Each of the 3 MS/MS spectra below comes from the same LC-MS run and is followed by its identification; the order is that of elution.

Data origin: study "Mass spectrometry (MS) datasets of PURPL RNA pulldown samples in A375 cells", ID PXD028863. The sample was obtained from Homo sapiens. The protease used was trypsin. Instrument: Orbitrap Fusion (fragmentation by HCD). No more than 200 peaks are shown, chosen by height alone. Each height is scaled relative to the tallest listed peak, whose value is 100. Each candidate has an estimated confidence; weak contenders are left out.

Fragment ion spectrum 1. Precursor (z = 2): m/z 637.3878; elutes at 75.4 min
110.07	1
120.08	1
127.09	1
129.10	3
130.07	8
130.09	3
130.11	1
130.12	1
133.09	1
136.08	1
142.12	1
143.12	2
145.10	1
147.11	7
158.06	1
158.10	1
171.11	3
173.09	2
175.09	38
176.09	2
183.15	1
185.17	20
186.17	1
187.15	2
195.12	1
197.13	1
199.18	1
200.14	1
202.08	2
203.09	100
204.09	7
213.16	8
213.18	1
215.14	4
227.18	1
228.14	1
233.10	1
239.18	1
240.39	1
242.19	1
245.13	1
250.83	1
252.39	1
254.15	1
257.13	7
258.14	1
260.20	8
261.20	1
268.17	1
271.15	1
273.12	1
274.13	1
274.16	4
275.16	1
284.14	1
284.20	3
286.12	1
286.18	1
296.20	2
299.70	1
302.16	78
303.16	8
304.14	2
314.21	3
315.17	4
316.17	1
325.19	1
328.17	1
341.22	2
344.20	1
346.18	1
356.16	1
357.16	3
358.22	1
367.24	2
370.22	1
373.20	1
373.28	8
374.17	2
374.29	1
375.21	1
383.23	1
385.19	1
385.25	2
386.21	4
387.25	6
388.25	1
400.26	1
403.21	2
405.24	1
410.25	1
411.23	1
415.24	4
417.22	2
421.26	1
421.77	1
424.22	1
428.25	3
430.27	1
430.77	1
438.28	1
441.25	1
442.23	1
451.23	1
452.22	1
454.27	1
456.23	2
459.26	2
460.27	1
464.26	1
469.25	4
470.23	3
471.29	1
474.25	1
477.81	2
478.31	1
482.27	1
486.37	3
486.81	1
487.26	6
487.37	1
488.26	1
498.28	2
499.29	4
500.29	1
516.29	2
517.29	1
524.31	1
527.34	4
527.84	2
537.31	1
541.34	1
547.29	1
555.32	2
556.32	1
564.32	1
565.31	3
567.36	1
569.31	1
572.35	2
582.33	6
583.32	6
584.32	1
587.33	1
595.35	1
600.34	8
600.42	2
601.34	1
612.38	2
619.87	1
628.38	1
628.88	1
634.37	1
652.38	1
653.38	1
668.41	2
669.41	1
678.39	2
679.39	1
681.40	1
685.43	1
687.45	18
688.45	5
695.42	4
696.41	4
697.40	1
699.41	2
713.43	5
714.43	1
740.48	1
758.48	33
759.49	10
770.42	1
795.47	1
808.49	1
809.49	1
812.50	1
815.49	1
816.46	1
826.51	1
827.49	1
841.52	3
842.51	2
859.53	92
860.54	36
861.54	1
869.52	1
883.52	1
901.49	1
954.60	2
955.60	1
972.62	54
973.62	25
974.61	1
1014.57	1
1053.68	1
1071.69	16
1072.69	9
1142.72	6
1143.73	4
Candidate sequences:
* MATVAELKAVLK (0.85)
* MATVALEKAVLK (0.10)
The order of two neighbouring residues is in doubt.
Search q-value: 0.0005
Fragment assignments under the best match: y1 147.11, y2 260.20, y10 1071.69, y11 1142.72, b2 203.09, b3 304.14, b4 403.21, b5 474.25, b10 1014.57, y1-H2O 129.10, y1-NH3 130.09, y2-H2O 242.19, y10-H2O 1053.68, y10-H2O²⁺ 527.34, b3-H2O 286.12, b4-H2O 385.19, b5-H2O 456.23, a2 175.09, a4 375.21, parent-H2O²⁺ 628.38, internal AVL 284.20, y1-H2O 13C 130.11, a2 13C 176.09, b2 13C 204.09, y2 13C 261.20, y10-H2O²⁺ 13C 527.84, parent-H2O²⁺ 13C 628.88, y10 13C 1072.69, y11 13C 1143.73

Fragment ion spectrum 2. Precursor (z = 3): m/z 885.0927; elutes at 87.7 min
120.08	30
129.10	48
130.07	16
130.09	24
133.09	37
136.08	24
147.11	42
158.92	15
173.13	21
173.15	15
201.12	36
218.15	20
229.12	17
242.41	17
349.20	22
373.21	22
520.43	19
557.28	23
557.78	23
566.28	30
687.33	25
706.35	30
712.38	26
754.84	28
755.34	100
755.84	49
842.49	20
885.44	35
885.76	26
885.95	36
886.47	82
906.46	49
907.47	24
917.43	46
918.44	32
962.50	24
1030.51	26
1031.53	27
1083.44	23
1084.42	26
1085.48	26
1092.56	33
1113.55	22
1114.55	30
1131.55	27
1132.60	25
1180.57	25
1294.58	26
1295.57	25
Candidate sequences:
* KQEDSVTELTVEDSGESLEDLMAK (0.90)
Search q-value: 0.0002
Fragment assignments: y1 147.11, y2 218.15, y3 349.20, y6 706.35, y8 906.46, y12 1294.58, b6 687.33, b8 917.43, b9 1030.51, b10 1131.55, b10²⁺ 566.28, y1-H2O 129.10, y1-NH3 130.09, y2-NH3 201.12, b2-H2O²⁺ 120.08, b10-H2O 1113.55, b10-NH3 1114.55, b10-H2O²⁺ 557.28, b10-NH3²⁺ 557.78, b8 13C 918.44, y12 13C 1295.57

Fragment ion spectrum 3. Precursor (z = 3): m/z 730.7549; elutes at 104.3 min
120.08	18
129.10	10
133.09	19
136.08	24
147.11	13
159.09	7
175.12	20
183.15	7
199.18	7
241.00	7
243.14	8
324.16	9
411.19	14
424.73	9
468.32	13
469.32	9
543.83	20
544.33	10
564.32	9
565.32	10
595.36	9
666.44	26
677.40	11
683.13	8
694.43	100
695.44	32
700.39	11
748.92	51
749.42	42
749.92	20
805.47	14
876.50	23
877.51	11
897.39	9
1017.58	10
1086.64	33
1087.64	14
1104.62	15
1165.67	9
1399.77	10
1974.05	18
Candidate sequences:
* RPVELVPPESPLAQLFLER (0.99)
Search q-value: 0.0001
Fragment assignments: y1 175.12, y4 564.32, y5 677.40, y6 805.47, y7 876.50, y9 1086.64, y9²⁺ 543.83, y12 1399.77, y12²⁺ 700.39, y13²⁺ 748.92, b5 595.36, b6 694.43, b9 1017.58, b10 1104.62, a6 666.44, internal EL 243.14, internal PPE 324.16, internal PPES 411.19, imm. F 120.08, y9²⁺ 13C 544.33, b6 13C 695.44, y13²⁺ 13C 749.42, y13²⁺ 13C2 749.92, y9 13C 1087.64